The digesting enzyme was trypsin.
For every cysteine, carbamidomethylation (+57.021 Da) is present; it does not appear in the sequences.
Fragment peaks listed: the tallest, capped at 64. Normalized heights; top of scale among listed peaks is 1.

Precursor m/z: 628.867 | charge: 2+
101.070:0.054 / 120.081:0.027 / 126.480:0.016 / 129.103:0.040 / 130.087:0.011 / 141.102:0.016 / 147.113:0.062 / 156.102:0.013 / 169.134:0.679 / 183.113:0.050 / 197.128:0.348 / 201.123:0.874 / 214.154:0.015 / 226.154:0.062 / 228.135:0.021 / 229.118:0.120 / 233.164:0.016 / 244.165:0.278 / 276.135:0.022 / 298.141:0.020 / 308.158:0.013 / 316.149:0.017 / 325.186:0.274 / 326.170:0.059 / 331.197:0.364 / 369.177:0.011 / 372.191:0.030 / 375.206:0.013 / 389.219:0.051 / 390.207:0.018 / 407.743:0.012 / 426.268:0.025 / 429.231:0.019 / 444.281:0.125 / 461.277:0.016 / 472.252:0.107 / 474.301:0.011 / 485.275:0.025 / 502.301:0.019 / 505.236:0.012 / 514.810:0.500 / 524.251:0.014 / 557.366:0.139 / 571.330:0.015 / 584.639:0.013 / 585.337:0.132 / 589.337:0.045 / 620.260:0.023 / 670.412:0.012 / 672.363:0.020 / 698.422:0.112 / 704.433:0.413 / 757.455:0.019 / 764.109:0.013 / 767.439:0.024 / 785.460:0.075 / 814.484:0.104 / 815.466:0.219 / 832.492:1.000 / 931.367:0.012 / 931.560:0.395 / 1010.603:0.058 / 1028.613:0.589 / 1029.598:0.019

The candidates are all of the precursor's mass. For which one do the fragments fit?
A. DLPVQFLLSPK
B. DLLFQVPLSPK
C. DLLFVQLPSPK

Candidate A, DLPVQFLLSPK. Compare the matched b and y ions: 12 for A, 7 for B and 6 for C.

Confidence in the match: 99%
Peaks accounted for: 832.492 (y7), 201.123 (a2), 169.134 (internal-PV-CO), 1028.613 (y9), 514.810 (y9++), 704.433 (y6), 931.560 (y8), 331.197 (y3), 197.128 (internal-PV), 244.165 (y2), 325.186 (internal-PVQ), 815.466 (y7-NH3), 557.366 (y5), 585.337 (internal-PVQFL), 444.281 (y4), 229.118 (b2), 698.422 (internal-PVQFLL), 472.252 (internal-PVQF), 814.484 (y7-H2O), 226.154 (y2-H2O), 147.113 (y1), 326.170 (b3), 1010.603 (y9-H2O), 101.070 (imm(Q)), 389.219 (internal-QFL), 129.103 (y1-H2O), 120.081 (imm(F)), 426.268 (y4-H2O), 276.135 (internal-QF), 228.135 (internal-VQ), 502.301 (internal-QFLL), 461.277 (internal-FLLS), 308.158 (b3-H2O), 407.743 (y7-H2O++), 130.087 (y1-NH3)